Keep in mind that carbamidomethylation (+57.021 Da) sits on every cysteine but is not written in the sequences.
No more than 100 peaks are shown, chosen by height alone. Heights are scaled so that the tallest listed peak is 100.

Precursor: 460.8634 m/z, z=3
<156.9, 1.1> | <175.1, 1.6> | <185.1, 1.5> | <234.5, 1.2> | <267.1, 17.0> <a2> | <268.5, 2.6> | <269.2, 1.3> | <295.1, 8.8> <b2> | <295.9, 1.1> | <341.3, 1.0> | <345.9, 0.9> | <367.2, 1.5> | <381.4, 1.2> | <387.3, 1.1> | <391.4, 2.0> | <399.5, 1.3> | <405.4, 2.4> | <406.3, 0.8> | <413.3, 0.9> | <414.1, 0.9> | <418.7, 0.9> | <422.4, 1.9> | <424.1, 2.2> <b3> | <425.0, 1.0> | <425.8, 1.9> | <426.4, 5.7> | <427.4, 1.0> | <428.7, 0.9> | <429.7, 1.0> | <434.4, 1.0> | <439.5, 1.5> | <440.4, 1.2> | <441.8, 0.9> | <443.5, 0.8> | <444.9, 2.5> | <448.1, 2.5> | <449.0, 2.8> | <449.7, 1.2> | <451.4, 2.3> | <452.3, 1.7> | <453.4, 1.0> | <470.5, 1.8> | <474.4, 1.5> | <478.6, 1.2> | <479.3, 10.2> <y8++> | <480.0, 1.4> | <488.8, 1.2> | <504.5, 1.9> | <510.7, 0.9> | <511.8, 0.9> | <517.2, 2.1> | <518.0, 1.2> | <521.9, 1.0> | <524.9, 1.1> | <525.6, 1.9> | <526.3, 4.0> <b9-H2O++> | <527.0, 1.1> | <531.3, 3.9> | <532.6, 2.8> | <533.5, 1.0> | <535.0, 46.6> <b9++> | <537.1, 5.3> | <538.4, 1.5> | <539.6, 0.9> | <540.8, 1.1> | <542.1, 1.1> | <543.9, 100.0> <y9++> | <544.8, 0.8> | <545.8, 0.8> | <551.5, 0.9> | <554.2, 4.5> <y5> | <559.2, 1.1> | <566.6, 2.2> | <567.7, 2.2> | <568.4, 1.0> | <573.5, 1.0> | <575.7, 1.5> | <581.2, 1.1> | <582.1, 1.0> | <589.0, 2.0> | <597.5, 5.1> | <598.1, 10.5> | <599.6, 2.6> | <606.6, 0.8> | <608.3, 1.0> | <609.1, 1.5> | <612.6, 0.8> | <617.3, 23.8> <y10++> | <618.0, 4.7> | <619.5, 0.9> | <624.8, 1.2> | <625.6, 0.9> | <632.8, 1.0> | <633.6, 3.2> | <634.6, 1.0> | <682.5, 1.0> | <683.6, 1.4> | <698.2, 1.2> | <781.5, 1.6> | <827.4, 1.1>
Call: FFENCEQGGHR (0.99)
Elemental formula: C58H81N19O19S
Precursor mass error: +0.5 ppm
Matched intensity: 59%
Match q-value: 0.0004
Protein match: L-methionine gamma-lyase (mdeA_2, A0A136WBI1)
Location: 37-47
Residues the ladder does not order: N4-E6, Q7-G9, H10-R11

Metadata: Organisms in this study: Acetobacterium wieringae and Anaerotignum neopropionicum DSM 3847. Cell pellets lysed in SDS buffer with sonication; 60 µg protein run shortly on SDS-PAGE, lane cut into four slices, reduced, alkylated, in-gel trypsin digested, C18 cleanup; nanoLC C18 reversed phase, LTQ-Orbitrap XL positive mode, data-dependent CID MS/MS, label-free quantitation. Recorded for this sample: strain: Acetobacterium wieringae strain JM + Anaerotignum neopropionicum DSM 3847; material: cell pellet; treatment: carbon monoxide with 20 mM acetate; medium: basal medium with 1 mM formate, 0.1 g/L yeast extract, 20 mM acetate, CO/N2/CO2 (50:30:20) headspace; time: day 4; extract: SDS lysate, in-gel trypsin digest; fraction: gel slice 2. Protease used: trypsin. Fragment ions were generated by CID. MS2 resolution: low (0.5 m/z tolerance).